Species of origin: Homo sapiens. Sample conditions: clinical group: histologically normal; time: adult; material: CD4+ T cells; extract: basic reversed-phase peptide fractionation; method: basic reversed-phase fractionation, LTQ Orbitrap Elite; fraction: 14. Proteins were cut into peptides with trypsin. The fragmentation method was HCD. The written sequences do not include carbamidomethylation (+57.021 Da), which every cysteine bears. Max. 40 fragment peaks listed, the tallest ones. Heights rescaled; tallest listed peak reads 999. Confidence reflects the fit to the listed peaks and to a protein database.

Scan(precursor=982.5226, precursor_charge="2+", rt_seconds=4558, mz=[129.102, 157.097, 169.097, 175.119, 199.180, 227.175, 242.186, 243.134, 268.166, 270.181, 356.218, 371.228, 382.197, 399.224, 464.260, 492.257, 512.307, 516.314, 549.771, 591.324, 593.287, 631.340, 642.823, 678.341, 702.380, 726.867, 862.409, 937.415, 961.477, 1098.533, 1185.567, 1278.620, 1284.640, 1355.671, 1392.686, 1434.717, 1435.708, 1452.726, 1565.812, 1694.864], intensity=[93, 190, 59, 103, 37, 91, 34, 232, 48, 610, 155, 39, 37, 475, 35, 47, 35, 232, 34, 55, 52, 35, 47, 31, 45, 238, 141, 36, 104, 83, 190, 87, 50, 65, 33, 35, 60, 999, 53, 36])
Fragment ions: 175.119 y1; 516.314 y4; 631.340 y5; 702.380 y6; 862.409 y7; 961.477 y8; 1098.533 y9; 549.771 y9²⁺; 1185.567 y10; 593.287 y10²⁺; 1284.640 y11; 642.823 y11²⁺; 1355.671 y12; 678.341 y12²⁺; 1452.726 y13; 726.867 y13²⁺; 1565.812 y14; 1694.864 y15; 157.097 b1; 270.181 b2; 399.224 b3; 512.307 b4; 1434.717 y13-H2O; 1435.708 y13-NH3; 129.102 a1; 242.186 a2; 371.228 a3; 169.097 int PA; 199.180 int LL-CO; 227.175 int LL; 243.134 int LE; 268.166 int PAV; 356.218 int LEI; 492.257 int PAVSH; 591.324 int PAVSHV
Suggested sequence: [+43.0058]-LLEIPAVSHVCADLLDR, probability 99%
Precursor mass error: +5.6 ppm
Stretches of unproven order: L14-D16